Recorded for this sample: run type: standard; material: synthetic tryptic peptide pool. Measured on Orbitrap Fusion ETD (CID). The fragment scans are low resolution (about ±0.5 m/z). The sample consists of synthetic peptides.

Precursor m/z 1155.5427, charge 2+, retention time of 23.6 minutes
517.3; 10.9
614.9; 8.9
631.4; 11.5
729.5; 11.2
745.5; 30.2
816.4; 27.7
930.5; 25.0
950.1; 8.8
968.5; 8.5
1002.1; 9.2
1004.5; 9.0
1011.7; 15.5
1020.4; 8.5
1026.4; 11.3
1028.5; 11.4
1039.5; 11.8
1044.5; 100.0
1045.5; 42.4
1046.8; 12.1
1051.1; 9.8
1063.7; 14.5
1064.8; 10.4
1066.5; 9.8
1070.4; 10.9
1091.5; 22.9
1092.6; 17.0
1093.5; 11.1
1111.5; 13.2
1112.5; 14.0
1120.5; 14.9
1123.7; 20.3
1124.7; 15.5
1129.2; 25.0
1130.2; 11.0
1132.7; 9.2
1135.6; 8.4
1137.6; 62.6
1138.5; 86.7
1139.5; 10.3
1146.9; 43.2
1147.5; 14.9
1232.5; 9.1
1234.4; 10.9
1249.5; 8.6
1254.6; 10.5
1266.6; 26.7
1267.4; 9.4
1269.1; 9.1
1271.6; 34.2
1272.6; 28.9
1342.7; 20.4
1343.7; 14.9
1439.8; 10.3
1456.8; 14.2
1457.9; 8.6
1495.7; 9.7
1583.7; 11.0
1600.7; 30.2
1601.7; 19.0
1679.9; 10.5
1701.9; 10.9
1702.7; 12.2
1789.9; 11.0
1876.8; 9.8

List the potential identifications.
PSSYSSTGSNANINNANNTALGR, 99%

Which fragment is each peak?
1044.5 y10, 1146.9 precursor-H2O^2, 1045.5 y10 isotope, 1271.6 y12, 1600.7 y16, 745.5 y7, 1272.6 y12 isotope, 816.4 y8, 1266.6 b13, 930.5 y9, 1342.7 y13, 1601.7 y16 isotope, 1343.7 y13 isotope, 1063.7 y21^2, 1456.8 y14, 1702.7 y17 isotope, 1039.5 b11, 631.4 y6, 1583.7 y16-NH3, 1701.9 y17, 517.3 y5, 1254.6 y12-NH3, 1876.8 b19-H2O, 1267.4 b13 isotope, 1249.5 b13-NH3, 1457.9 y14 isotope, 968.5 b10

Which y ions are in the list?
y5, y6, y7, y8, y9, y10, y12, y13, y14, y16, y17 and y21.

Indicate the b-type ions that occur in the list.
b10, b11 and b13.

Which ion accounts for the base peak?
It is y10 at m/z 1044.5: the last 10 residues (NNANNTALGR), charge 1+.